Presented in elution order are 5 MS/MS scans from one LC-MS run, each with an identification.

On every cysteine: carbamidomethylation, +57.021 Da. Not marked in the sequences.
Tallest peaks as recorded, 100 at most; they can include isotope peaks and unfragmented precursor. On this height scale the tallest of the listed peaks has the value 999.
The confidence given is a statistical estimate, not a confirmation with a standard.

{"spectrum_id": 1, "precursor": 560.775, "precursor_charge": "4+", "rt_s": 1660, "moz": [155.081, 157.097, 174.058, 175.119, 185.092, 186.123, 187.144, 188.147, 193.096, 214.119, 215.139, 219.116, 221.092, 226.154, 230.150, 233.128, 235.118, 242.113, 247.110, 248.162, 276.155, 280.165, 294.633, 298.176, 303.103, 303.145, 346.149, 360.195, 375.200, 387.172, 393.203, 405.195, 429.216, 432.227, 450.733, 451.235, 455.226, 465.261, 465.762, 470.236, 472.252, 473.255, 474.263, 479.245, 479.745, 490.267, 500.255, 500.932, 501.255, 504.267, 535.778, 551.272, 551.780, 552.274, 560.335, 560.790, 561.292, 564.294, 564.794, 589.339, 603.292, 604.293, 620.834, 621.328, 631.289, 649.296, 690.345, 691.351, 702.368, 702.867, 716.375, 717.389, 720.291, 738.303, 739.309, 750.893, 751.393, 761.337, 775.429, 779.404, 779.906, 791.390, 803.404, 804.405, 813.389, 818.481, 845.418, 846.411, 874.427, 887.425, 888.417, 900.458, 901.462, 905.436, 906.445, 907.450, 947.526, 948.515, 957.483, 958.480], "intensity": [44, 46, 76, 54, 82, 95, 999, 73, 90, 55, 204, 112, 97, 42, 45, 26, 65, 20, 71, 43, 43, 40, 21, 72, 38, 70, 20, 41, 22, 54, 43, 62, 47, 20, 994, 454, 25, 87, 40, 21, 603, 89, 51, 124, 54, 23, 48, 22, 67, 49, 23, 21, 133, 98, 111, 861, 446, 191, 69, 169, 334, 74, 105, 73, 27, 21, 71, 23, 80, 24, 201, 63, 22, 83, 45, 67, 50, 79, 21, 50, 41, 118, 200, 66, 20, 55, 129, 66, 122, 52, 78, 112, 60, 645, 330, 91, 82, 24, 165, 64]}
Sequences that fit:
1. HPEWMGPYLGPKPSDENKR isolated at M+2 [0.90]
Ions assigned:
175.119,y1
235.118,b2
346.149,b3-H2O
500.932,y13+++
535.778,y9++
564.294,y10++
564.794,y10++ isotope
620.834,y11++
702.368,y12++
702.867,y12++ isotope
720.291,b6-H2O
738.303,b6
739.309,b6 isotope
750.893,y13++
751.393,y13++ isotope
779.404,y14++
779.906,y14++ isotope
845.418,y7

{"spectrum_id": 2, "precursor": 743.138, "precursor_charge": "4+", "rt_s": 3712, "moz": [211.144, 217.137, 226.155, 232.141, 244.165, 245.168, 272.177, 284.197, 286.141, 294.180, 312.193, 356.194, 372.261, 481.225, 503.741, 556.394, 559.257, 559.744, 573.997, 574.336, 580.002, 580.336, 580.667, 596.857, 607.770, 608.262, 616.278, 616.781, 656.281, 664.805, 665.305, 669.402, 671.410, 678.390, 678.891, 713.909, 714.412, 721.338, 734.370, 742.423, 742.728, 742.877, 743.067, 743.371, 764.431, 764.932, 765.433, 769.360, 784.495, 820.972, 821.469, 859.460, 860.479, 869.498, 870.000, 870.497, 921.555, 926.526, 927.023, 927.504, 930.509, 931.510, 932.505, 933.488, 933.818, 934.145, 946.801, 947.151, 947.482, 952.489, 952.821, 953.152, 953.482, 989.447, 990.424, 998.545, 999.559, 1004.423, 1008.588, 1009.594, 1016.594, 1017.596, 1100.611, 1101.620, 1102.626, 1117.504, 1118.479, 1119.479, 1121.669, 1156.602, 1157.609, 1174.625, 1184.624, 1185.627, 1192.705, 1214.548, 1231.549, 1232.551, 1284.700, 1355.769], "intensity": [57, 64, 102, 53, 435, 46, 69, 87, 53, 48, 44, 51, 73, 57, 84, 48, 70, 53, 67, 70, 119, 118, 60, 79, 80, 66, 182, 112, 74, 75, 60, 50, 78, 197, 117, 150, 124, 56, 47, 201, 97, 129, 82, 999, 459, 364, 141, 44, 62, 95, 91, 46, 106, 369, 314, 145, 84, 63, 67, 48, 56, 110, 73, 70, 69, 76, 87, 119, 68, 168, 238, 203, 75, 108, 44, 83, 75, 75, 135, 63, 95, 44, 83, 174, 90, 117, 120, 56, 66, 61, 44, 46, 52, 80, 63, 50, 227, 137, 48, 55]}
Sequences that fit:
1. IGDGAAHFGYQNPLTAYALSHIDALKPK isolated at M+1 [0.99]
Ions assigned:
211.144,int(PL)
226.155,y2-H2O
244.165,y2
245.168,y2 isotope
286.141,b3
294.180,int(PLT-H2O)
312.193,int(PLT)
372.261,y3
559.257,b11++
580.002,y16+++
580.336,y16+++ isotope
580.667,y16+++ 2nd isotope
596.857,y11++
607.770,b12-NH3++
616.278,b12++
616.781,b12++ isotope
664.805,b13++
665.305,b13++ isotope
671.410,y6
678.390,y12++
678.891,y12++ isotope
713.909,y13++
714.412,y13++ isotope
764.431,y14++
764.932,y14++ isotope
765.433,y14++ 2nd isotope
769.360,b8
784.495,y7
820.972,y15++
821.469,y15++ isotope
869.498,y16++
870.000,y16++ isotope
870.497,y16++ 2nd isotope
921.555,y8
926.526,y17++
927.023,y17++ isotope
933.488,y26+++
933.818,y26+++ isotope
934.145,y26+++ 2nd isotope
952.489,y27+++
952.821,y27+++ isotope
953.152,y27+++ 2nd isotope
953.482,y27+++ 3rd isotope
989.447,b10
1008.588,y9
1009.594,y9 isotope
1117.504,b11
1121.669,y10
1192.705,y11
1231.549,b12
1232.551,b12 isotope
1355.769,y12

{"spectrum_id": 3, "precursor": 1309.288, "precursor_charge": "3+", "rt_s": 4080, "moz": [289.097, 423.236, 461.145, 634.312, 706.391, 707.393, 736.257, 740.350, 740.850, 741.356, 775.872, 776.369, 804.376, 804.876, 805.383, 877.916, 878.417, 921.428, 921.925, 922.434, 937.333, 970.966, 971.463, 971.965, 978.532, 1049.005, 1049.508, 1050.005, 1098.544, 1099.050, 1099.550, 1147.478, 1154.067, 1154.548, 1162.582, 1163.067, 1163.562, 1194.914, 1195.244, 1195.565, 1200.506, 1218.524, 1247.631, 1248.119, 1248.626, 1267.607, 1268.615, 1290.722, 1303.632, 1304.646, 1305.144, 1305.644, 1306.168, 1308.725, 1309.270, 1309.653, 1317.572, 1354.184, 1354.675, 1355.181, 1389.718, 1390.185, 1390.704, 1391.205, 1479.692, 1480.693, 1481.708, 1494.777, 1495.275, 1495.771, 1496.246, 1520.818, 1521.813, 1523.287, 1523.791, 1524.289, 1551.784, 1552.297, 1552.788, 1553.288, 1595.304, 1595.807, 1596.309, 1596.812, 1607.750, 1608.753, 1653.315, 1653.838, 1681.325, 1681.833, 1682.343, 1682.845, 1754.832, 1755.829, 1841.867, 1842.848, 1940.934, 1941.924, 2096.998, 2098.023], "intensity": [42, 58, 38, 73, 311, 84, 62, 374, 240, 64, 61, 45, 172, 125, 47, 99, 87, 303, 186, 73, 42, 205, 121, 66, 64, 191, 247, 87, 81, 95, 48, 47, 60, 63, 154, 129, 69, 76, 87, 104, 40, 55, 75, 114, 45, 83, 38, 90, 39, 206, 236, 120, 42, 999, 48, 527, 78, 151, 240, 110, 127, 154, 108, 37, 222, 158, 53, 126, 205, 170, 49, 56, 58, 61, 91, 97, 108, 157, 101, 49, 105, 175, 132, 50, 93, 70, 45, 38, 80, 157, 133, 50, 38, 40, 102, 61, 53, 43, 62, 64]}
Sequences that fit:
1. SSTCQGDSGGPLAVNGIQVGVVSFGAPDCESGKPSVFTR isolated at M+1 [0.99]
Ions assigned:
289.097,int(CQ)
423.236,y3
461.145,int(CQGD)
634.312,y11++
706.391,y6
707.393,y6 isotope
736.257,b7
740.350,y13++
740.850,y13++ isotope
741.356,y13++ 2nd isotope
775.872,y14++
776.369,y14++ isotope
804.376,y15++
804.876,y15++ isotope
805.383,y15++ 2nd isotope
877.916,y16++
878.417,y16++ isotope
921.428,y17++
921.925,y17++ isotope
922.434,y17++ 2nd isotope
937.333,b10
970.966,y18++
971.463,y18++ isotope
971.965,y18++ 2nd isotope
978.532,y9
1049.005,y20++
1049.508,y20++ isotope
1050.005,y20++ 2nd isotope
1098.544,y21++
1099.050,y21++ isotope
1099.550,y21++ 2nd isotope
1147.478,b12
1154.067,y22-NH3++
1162.582,y22++
1200.506,b13-H2O
1218.524,b13
1247.631,y24++
1267.607,y11
1268.615,y11 isotope
1304.646,y25++
1305.144,y25++ isotope
1305.644,y25++ 2nd isotope
1317.572,b14
1354.184,y26++
1354.675,y26++ isotope
1355.181,y26++ 2nd isotope
1389.718,y27++
1479.692,y13
1480.693,y13 isotope
1481.708,y13 2nd isotope
1494.777,y29++
1495.275,y29++ isotope
1495.771,y29++ 2nd isotope
1523.287,y30++
1523.791,y30++ isotope
1524.289,y30++ 2nd isotope
1551.784,y31++
1552.297,y31++ isotope
1552.788,y31++ 2nd isotope
1553.288,y31++ 3rd isotope
1595.304,y32++
1595.807,y32++ isotope
1596.309,y32++ 2nd isotope
1596.812,y32++ 3rd isotope
1607.750,y15
1608.753,y15 isotope
1681.325,y34++
1681.833,y34++ isotope
1682.343,y34++ 2nd isotope
1682.845,y34++ 3rd isotope
1754.832,y16
1755.829,y16 isotope
1841.867,y17
1940.934,y18
1941.924,y18 isotope
2096.998,y20

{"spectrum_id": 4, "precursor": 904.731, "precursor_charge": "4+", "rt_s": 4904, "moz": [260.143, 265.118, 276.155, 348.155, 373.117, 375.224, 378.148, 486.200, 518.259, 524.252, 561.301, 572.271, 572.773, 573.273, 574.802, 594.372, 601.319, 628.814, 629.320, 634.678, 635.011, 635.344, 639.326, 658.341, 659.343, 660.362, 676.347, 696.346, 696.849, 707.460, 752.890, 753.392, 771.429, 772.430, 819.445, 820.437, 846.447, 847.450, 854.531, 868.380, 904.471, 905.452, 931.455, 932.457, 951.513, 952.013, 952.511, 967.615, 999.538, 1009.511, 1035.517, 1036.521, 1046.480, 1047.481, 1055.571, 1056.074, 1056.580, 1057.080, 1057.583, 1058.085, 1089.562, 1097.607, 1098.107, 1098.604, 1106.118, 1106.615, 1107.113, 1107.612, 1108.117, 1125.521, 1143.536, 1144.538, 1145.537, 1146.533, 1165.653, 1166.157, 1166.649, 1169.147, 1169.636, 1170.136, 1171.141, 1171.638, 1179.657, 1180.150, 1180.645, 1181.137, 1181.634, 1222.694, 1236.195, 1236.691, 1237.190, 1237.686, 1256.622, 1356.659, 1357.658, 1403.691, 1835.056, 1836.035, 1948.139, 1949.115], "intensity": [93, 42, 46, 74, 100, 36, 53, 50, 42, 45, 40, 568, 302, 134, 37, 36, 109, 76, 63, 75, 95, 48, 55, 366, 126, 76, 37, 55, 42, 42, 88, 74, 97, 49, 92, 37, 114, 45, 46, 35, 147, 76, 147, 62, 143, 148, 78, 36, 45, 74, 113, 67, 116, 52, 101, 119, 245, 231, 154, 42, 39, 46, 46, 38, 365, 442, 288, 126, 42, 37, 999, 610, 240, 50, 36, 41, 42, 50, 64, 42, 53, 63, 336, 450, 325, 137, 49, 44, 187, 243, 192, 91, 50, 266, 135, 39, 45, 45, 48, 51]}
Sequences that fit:
1. YTMKPVVSELENLLQRPIVFLPDCIGPEVEK isolated at M+2 [0.99]
Ions assigned:
260.143,int(MK)
265.118,b2
276.155,y2
373.117,int(PDC)
375.224,y3
378.148,b3-H2O
486.200,int(LPDC)
518.259,b9++
524.252,b4
572.271,y10++
572.773,y10++ isotope
573.273,y10++ 2nd isotope
574.802,b10++
601.319,y5
628.814,y11++
629.320,y11++ isotope
634.678,b16+++
635.011,b16+++ isotope
635.344,b16+++ 2nd isotope
639.326,b11++
658.341,y6
659.343,y6 isotope
696.346,b12++
696.849,b12++ isotope
752.890,b13++
753.392,b13++ isotope
771.429,y7
772.430,y7 isotope
819.445,b7
931.455,y8
932.457,y8 isotope
951.513,b16++
952.013,b16++ isotope
952.511,b16++ 2nd isotope
1035.517,b9
1036.521,b9 isotope
1046.480,y9
1047.481,y9 isotope
1055.571,y18++
1056.074,y18++ isotope
1056.580,b18++
1057.080,b18++ isotope
1057.583,b18++ 2nd isotope
1058.085,b18++ 3rd isotope
1097.607,b19-NH3++
1098.107,b19-NH3++ isotope
1098.604,b19-NH3++ 2nd isotope
1106.118,b19++
1106.615,b19++ isotope
1107.113,b19++ 2nd isotope
1107.612,b19++ 3rd isotope
1125.521,y10-H2O
1143.536,y10
1144.538,y10 isotope
1145.537,y10 2nd isotope
1146.533,y10 3rd isotope
1169.147,y20++
1171.141,b20-NH3++
1171.638,b20-NH3++ isotope
1179.657,b20++
1180.150,b20++ isotope
1180.645,b20++ 2nd isotope
1181.137,b20++ 3rd isotope
1236.195,b21++
1236.691,b21++ isotope
1237.190,b21++ 2nd isotope
1237.686,b21++ 3rd isotope
1256.622,y11
1403.691,y12

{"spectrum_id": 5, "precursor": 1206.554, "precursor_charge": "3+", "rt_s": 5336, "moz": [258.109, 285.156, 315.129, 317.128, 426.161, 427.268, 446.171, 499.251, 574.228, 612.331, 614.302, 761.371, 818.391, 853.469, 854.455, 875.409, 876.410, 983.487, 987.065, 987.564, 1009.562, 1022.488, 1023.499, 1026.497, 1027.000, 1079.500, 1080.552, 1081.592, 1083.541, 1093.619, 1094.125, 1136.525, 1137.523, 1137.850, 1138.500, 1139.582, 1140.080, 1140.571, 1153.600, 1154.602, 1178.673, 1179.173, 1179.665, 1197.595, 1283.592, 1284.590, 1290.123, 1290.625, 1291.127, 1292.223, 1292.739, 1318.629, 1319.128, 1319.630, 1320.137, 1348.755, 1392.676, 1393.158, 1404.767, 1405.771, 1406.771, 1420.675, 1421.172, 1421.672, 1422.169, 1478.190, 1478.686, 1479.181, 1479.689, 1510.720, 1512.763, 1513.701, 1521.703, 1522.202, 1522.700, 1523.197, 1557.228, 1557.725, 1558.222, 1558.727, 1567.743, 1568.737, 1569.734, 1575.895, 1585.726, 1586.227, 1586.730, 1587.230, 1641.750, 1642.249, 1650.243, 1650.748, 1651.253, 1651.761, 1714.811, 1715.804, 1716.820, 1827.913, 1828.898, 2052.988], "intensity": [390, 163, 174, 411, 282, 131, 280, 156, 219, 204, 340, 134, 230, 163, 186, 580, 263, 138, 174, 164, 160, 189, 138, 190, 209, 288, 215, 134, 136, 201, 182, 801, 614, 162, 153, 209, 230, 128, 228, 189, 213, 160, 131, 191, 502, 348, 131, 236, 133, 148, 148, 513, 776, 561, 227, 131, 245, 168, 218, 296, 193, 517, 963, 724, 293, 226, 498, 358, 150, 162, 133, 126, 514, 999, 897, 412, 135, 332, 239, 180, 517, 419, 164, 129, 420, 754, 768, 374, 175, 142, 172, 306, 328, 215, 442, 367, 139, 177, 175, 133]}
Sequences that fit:
1. GMQEGASDGFGGEDLLSHLFGGGLFGGFGGFGGGGGGPR isolated at M+2 [0.99]
Ions assigned:
258.109,int(QE)
285.156,int(GGGL)
315.129,int(QEG)
317.128,b3
446.171,b4
574.228,b6
614.302,y8
761.371,y9
818.391,y10
875.409,y11
876.410,y11 isotope
1022.488,y12
1023.499,y12 isotope
1026.497,y23++
1027.000,y23++ isotope
1079.500,y13
1136.525,y14
1137.523,y14 isotope
1139.582,y25++
1140.080,y25++ isotope
1283.592,y15
1284.590,y15 isotope
1290.123,y28++
1290.625,y28++ isotope
1291.127,y28++ 2nd isotope
1318.629,y29++
1319.128,y29++ isotope
1319.630,y29++ 2nd isotope
1320.137,y29++ 3rd isotope
1420.675,y31++
1421.172,y31++ isotope
1421.672,y31++ 2nd isotope
1422.169,y31++ 3rd isotope
1478.190,y32++
1478.686,y32++ isotope
1479.181,y32++ 2nd isotope
1479.689,y32++ 3rd isotope
1510.720,y18
1521.703,y33++
1522.202,y33++ isotope
1522.700,y33++ 2nd isotope
1523.197,y33++ 3rd isotope
1557.228,y34++
1557.725,y34++ isotope
1558.222,y34++ 2nd isotope
1558.727,y34++ 3rd isotope
1567.743,y19
1568.737,y19 isotope
1569.734,y19 2nd isotope
1585.726,y35++
1586.227,y35++ isotope
1586.730,y35++ 2nd isotope
1587.230,y35++ 3rd isotope
1641.750,y36-NH3++
1642.249,y36-NH3++ isotope
1650.243,y36++
1650.748,y36++ isotope
1651.253,y36++ 2nd isotope
1651.761,y36++ 3rd isotope
1714.811,y20
1715.804,y20 isotope
1716.820,y20 2nd isotope
1827.913,y21

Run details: The sample derives from Psylliodes chrysocephalus. Experimental condition: material: whole body, adult females (pool of 4). For digestion, trypsin was used. MS instrument: Q Exactive | fragmentation: HCD.